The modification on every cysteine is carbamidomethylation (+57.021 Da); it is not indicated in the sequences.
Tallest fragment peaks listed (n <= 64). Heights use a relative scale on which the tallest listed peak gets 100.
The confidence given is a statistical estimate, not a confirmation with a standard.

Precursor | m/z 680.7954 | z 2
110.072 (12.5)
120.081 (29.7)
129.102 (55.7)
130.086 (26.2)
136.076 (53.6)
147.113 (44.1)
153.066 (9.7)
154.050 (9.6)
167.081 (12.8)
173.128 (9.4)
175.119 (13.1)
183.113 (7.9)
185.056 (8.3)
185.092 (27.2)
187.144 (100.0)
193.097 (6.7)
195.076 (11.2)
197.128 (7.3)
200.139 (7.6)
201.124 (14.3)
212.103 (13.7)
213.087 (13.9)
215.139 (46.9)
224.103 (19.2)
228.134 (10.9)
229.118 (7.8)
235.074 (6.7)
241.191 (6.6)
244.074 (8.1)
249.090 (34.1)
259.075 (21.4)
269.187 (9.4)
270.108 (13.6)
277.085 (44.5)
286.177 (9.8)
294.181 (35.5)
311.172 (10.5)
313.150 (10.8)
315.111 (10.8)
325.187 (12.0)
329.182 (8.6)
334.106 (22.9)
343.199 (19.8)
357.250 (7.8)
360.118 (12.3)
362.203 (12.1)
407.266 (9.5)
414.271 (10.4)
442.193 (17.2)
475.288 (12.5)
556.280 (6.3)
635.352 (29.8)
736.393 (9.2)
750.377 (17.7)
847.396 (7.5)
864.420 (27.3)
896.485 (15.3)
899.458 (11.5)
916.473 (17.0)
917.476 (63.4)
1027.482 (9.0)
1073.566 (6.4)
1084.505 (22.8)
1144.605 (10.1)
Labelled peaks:
  129.102 y1-H2O
  136.076 Y immonium
  277.085 b2
  147.113 y1
  294.181 y2
  249.090 a2
  635.352 y6
  120.081 F immonium
  864.420 y8
  130.086 y1-NH3
  334.106 b3
  1084.505 y10
  259.075 b2-H2O
  750.377 y7
  213.087 b2-CH4SO
  270.108 b3-CH4SO
  407.266 y3
  1027.482 y9
  847.396 y8-NH3
Likeliest peptide: M[+15.9949]EGYNDGGNLFK
Reliability: 99%
Chemical formula: C58H85N15O21S | Calculated monoisotopic mass: 1359.5765 Da | Mass error: -0.2 ppm | Intensity explained: 43% | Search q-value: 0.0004 | Measured neutral mass: 1359.576 Da

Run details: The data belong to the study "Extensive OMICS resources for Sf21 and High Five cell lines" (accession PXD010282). Organisms in this study: Spodoptera frugiperda and Trichoplusia ni. Recorded for this sample: strain: Sf21; material: cells; extract: tryptic peptides, high pH reversed-phase prefractionated; method: MaxQuant Andromeda peak list, HCD FTMS. Cleavage enzyme: trypsin. The peak lists were processed by MaxQuant, which moves fragments of known charge to their 1+ m/z.